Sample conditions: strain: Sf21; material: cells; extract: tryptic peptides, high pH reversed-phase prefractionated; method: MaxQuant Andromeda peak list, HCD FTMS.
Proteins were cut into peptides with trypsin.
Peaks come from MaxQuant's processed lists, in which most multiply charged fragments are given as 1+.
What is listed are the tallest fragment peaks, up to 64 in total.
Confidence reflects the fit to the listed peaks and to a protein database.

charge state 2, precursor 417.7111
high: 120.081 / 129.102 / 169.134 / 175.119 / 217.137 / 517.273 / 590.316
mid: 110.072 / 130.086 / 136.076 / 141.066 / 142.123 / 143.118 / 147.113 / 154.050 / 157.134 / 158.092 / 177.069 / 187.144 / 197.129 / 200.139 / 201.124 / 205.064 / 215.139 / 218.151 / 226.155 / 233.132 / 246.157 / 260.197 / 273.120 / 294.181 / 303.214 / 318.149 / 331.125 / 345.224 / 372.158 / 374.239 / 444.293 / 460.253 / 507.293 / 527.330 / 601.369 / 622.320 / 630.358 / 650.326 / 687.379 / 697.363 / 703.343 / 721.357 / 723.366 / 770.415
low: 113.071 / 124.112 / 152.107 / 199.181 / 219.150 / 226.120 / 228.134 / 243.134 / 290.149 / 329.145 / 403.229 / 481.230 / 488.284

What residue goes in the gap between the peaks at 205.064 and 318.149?
That is a gap of 113.085, so it matches leucine or isoleucine (L/I) (residue mass 113.084).

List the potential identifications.
M(+15.99)GIGGLDR
Est. probability: 99%

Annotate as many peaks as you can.
- y5, 517.273
- y1, 175.119
- b2, 205.064
- y7, 687.379
- b3, 318.149
- y6, 630.358
- y1-NH3, 158.092
- a2, 177.069
- y4, 460.253
- y2-NH3, 273.120
- b2-CH4SO, 141.066
- y3, 403.229
- int(GIG), 228.134
- y2, 290.149

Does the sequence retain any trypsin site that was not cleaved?
No missed cleavages.

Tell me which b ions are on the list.
b2 and b3.